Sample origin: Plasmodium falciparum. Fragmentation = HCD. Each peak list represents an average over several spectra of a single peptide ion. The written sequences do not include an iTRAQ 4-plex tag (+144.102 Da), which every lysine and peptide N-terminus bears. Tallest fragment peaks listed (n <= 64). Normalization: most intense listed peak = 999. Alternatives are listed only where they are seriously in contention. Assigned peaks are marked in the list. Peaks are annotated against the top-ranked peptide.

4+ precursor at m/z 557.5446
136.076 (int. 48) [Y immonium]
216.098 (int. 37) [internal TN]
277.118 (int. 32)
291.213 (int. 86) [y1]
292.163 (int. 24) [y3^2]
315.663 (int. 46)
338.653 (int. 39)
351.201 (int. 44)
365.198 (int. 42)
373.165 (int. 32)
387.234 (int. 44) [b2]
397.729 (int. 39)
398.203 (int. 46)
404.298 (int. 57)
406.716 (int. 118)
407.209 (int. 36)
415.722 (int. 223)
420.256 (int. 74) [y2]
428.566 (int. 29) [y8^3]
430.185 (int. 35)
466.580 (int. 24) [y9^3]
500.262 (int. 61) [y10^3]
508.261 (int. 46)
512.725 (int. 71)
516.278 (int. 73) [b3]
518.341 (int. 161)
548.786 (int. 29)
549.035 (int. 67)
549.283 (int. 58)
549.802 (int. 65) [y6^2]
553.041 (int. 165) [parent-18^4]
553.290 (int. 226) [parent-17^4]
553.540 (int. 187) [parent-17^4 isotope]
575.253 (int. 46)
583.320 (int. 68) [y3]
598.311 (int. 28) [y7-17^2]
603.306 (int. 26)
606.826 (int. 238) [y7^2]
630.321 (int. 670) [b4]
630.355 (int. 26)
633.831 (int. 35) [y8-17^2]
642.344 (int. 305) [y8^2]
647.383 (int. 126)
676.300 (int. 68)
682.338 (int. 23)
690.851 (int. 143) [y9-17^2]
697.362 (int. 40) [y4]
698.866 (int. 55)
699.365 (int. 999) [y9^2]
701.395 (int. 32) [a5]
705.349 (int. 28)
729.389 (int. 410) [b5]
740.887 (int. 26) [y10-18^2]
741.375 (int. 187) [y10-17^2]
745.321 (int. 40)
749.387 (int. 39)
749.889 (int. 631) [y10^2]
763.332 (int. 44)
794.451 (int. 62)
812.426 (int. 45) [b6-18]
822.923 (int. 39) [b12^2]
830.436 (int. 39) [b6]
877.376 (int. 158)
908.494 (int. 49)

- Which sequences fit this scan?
  * EIENVTNANKENYEK 99%

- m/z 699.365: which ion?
  m/z 699.365 is assigned as y9^2, that is, the last 9 residues (NANKENYEK), charge 2+.